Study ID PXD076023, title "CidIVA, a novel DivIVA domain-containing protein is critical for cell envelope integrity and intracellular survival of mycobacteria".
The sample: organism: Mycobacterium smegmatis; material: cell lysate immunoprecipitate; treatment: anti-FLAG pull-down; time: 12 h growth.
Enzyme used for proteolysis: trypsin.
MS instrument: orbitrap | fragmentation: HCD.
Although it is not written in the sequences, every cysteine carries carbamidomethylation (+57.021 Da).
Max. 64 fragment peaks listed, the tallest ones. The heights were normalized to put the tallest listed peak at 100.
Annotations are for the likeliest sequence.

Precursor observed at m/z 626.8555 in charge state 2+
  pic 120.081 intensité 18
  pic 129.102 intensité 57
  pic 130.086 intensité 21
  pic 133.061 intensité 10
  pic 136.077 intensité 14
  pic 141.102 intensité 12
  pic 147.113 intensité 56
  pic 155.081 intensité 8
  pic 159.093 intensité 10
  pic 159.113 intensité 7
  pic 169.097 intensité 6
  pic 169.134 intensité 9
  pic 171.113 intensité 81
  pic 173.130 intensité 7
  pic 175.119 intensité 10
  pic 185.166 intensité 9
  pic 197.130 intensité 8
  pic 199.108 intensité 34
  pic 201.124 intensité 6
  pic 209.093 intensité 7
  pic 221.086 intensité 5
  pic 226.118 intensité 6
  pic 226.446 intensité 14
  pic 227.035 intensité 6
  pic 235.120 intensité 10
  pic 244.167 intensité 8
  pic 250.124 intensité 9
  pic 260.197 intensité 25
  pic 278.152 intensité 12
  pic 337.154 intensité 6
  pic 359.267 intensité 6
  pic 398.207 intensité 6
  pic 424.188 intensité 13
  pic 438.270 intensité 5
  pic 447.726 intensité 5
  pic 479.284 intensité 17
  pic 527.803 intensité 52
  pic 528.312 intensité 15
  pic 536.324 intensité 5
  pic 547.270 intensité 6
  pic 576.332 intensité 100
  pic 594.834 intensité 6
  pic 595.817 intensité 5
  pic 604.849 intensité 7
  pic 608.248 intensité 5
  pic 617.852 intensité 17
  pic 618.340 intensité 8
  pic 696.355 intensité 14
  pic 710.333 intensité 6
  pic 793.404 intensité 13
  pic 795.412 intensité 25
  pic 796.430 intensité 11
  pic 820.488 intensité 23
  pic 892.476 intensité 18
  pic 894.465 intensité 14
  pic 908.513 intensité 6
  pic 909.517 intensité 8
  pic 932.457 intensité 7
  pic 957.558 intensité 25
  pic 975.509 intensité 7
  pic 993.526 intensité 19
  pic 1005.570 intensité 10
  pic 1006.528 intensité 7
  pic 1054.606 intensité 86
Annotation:
ion	m/z
y(1)	147.113
y(2)	260.197
y(3)	359.267
y(7)	820.488
y(8)	957.558
y(8)++	479.284
y(9)	1054.606
y(9)++	527.803
y(10)++	576.332
b(2)	199.108
b(5)	547.270
b(6)	710.333
b(8)++	447.726
b(9)	993.526
y(1)-H2O	129.102
y(1)-NH3	130.086
b(3)-H2O	278.152
b(9)-H2O	975.509
a(2)	171.113
prec-H2O++	617.852
prec-NH3++	618.340
internal-PH	235.120
immonium Y	136.077
Likeliest peptide: TPPHNYLAVIK
Conf.: 0.99
Error: -0.9 ppm
Matched intensity: 64%
Bond coverage: 9 of 10